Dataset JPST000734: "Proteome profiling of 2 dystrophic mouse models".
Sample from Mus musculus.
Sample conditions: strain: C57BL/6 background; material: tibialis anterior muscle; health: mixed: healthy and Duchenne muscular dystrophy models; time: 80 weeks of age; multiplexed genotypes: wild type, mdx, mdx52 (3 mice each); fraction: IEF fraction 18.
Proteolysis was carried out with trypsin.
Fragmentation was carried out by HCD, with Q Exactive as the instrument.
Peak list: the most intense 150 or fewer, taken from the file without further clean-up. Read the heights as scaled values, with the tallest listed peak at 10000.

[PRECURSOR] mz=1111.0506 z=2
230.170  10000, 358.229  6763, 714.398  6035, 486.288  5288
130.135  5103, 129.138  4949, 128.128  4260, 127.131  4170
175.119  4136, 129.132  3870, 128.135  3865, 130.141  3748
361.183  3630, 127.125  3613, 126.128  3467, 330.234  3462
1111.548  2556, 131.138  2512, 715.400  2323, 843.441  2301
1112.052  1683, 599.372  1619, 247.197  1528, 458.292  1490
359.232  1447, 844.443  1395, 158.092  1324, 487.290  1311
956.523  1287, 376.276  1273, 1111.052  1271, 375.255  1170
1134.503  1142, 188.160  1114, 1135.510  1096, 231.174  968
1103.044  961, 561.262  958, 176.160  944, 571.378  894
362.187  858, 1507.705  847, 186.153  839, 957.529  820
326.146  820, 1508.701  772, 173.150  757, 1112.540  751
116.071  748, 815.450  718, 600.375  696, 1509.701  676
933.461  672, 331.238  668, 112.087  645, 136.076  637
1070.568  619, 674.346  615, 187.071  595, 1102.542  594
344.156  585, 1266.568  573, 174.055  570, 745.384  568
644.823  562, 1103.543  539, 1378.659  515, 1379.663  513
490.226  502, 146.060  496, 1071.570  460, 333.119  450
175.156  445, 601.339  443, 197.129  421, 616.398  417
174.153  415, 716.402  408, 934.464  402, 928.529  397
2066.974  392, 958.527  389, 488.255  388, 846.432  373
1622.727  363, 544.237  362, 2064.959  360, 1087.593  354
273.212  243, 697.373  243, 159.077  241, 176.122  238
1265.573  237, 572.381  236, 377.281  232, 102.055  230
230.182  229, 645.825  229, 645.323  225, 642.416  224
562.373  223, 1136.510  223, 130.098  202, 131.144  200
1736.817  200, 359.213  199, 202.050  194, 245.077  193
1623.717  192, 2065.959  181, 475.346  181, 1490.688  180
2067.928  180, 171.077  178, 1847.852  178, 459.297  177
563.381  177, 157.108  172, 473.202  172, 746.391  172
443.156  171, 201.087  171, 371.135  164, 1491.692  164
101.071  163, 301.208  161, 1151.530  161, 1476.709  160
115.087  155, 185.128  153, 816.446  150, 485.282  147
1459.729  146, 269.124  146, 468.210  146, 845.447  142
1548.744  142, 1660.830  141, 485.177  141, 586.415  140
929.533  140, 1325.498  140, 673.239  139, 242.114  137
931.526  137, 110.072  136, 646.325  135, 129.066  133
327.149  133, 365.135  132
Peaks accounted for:
175.12  y1 +R
361.18  y3 +GE
490.23  y4 +E
561.26  y5 +A
674.35  y6 +L
745.38  y7 +A
846.43  y8 +T
933.46  y9 +S
1151.53  y10 +W[Dioxidation]
1265.57  y11 +N
1378.66  y12 +L
1507.71  y13 +E
1622.73  y14 +D
358.23  b1 +[TMT6plex]-Q
486.29  b2 +Q
599.37  b3 +L
714.40  b4 +D
843.44  b5 +E
956.52  b6 +L
1070.57  b7 +N
1476.71  b10 +W[Dioxidation]ST
1660.83  b12 +AL
157.11  y1-H2O
158.09  y1-NH3
344.16  y3-NH3
473.20  y4-NH3
544.24  y5-NH3
1134.50  y10-NH3
1490.69  y13-NH3
697.37  b4-NH3
330.23  a1
458.29  a2
571.38  a3
815.45  a5
928.53  a6
1102.54  precursor-NH3 2+
1111.05  precursor 2+
159.08  internal-EG-CO
185.13  internal-AL
187.07  internal-EG
201.09  internal-AE
245.08  internal-DE
333.12  internal-NW[Dioxidation]
101.07  imm(Q)
102.06  imm(E)
112.09  imm(R-NH3)
230.17  cleaved tag
126.13  reporter
127.13  reporter
127.13  reporter
128.13  reporter
128.14  reporter
129.13  reporter
129.14  reporter
130.14  reporter
130.14  reporter
131.14  reporter
131.14  reporter
176.12  y1 isotope
231.17  cleaved tag isotope
331.24  a1 isotope
359.23  b1 isotope
362.19  y3 isotope
459.30  a2 isotope
487.29  b2 isotope
572.38  a3 isotope
600.38  b3 isotope
715.40  b4 isotope
716.40  b4 2nd isotope
746.39  y7 isotope
816.45  a5 isotope
844.44  b5 isotope
845.45  b5 2nd isotope
929.53  a6 isotope
934.46  y9 isotope
957.53  b6 isotope
958.53  b6 2nd isotope
1071.57  b7 isotope
1103.04  precursor-NH3 2+ isotope
1103.54  precursor-NH3 2+ 2nd isotope
1111.55  precursor 2+ isotope
1112.05  precursor 2+ 2nd isotope
1135.51  y10-NH3 isotope
1136.51  y10-NH3 2nd isotope
1379.66  y12 isotope
1491.69  y13-NH3 isotope
1508.70  y13 isotope
1509.70  y13 2nd isotope
1623.72  y14 isotope
Likeliest peptide: [TMT6plex]-QQLDELNW[Dioxidation]STALAEGER
Reliability: good
Also possible: none close
PTMs: a TMT 6/10/11-plex tag on the N-terminus and dioxidation on W8 | Elemental formula: C91[13C]4H150N25[15N]O35 | Matched intensity: 85% | Bonds covered: 15 of 16 | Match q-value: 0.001 | Protein match: Synemin (Synm, Q70IV5) | Organism: Mus musculus